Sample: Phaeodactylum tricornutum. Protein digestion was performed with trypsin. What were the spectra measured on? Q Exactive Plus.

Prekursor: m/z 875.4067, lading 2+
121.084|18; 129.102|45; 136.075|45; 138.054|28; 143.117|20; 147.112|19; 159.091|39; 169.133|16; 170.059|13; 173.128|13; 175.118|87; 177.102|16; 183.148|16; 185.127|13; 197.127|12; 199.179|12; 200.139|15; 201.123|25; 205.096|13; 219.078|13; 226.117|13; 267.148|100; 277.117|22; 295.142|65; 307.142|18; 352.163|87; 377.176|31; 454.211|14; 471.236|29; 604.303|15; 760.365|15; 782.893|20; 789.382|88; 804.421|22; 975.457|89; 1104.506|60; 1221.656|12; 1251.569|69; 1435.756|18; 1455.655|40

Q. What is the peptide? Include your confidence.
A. FFGFFEWGQNISDR
Probability correct: 99%
Other possibilities: none in contention

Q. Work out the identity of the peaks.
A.
159.091 imm. W
173.128 internal-IS-CO
175.118 y1
177.102 internal-FG-CO
201.123 internal-IS
205.096 internal-FG
267.148 a2
277.117 internal-FE
295.142 b2
352.163 b3
377.176 y3
604.303 y5
789.382 y7
975.457 y8
1104.506 y9
1251.569 y10
1455.655 y12